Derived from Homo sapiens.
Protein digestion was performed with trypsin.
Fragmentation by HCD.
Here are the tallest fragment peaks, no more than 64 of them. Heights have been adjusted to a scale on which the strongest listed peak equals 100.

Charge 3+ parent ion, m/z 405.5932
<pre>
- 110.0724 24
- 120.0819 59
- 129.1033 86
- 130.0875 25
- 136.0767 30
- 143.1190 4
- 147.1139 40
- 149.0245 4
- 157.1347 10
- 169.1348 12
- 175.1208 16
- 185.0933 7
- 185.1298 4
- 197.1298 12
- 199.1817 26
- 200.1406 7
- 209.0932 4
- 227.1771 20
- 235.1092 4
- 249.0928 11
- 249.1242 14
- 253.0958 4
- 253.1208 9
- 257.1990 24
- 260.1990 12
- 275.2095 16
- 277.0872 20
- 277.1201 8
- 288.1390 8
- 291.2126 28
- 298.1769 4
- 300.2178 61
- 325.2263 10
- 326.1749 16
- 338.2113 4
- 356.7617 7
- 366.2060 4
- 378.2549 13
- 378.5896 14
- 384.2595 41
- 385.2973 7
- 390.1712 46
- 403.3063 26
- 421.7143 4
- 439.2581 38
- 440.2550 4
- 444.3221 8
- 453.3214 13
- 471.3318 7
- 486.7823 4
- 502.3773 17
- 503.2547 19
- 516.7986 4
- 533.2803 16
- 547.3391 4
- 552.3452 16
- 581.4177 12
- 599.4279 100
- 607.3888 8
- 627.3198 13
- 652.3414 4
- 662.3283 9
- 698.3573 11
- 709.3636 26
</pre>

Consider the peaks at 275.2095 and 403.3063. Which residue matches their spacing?
The gap comes to 128.0968. The residue that fits is lysine (K), residue mass 128.0950.

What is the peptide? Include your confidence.
- M(+15.99)ELLIPVKKK: 0.99

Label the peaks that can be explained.
y1-H2O at 129.1033, y1-NH3 at 130.0875, y1 at 147.1139, a2 at 249.0928, y2-H2O at 257.1990, y2 at 275.2095, b2 at 277.0872, y5++ at 300.2178, internal PVK at 325.2263, b3-CH4SO at 326.1749, y6++ at 356.7617, precursor-CH4SO+++ at 384.2595, y3-H2O at 385.2973, b3 at 390.1712, y3 at 403.3063, b4-CH4SO at 439.2581, internal PVKK at 453.3214, y4 at 502.3773, b4 at 503.2547, b5-CH4SO at 552.3452, y5 at 599.4279

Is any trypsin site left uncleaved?
missed=2; after K8 and K9.